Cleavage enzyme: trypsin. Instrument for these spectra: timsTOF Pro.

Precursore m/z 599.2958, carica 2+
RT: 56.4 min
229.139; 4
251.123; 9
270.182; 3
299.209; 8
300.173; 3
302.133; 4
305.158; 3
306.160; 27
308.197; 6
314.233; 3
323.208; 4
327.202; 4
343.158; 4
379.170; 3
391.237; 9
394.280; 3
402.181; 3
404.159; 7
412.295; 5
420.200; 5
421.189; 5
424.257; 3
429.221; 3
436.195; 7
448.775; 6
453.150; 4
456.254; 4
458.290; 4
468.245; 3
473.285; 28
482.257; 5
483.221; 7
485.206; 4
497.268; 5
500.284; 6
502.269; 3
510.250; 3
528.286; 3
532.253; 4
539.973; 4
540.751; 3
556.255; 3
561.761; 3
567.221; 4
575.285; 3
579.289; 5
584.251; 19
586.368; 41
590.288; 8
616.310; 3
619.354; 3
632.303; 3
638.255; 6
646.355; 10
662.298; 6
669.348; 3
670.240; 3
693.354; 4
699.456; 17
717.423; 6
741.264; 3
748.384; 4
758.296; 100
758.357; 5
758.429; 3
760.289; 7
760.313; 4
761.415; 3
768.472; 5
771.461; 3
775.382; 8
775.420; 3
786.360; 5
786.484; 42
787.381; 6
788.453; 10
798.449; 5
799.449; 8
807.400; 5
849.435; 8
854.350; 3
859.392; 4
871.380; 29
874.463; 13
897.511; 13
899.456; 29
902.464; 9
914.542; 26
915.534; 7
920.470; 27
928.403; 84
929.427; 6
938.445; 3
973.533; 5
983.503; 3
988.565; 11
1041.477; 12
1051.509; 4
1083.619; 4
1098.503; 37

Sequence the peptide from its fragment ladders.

In neutral form, the 2+ precursor at m/z 599.2958 has a mass of 1196.577 Da.

The y ions, taken from the C-terminus, build up from water plus a proton (19.018):
y2 306.160: +287.142 = a gap that fits C(+71.04) + L/I, or M + R, or T + W (order open)
y3 421.189: +115.029 = D
y4 584.251: +163.062 = Y
y5 758.296: +174.045 = C(+71.04)
y6 871.380: +113.084 = L/I
y7 928.403: +57.023 = G
y8 1041.477: +113.074 = L/I
y9 1098.503: +57.026 = G
Gap between the last y ion and the whole peptide (MH+): 99.08 = V

b series, N-terminal end first, starting from the mass of a proton (1.007):
b? 270.182: +269.175 = a gap that fits L/I + R (order open)
b? 327.202: +57.020 = G

These steps get as far as VGLGLC(pam)YD{287.142}, leaving the gaps open. L = Leu or Ile.

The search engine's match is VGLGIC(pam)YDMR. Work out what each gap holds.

MR accounts for the 287.142 gap (calc. 287.142).
The peptide's calculated mass is 1196.568 Da.

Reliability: almost certain, 99%
Fragment annotation: b3 at 270.182; a4 at 299.209; y2 at 306.160; b4 at 327.202; y3-NH3 at 404.159; y3 at 421.189; y6++ at 436.195; y9-H2O++ at 540.751; y4-NH3 at 567.221; y4 at 584.251; precursor-H2O++ at 590.288; y5-NH3 at 741.264; y5 at 758.296; y6-NH3 at 854.350; y6 at 871.380; y7 at 928.403; y8 at 1041.477; y9 at 1098.503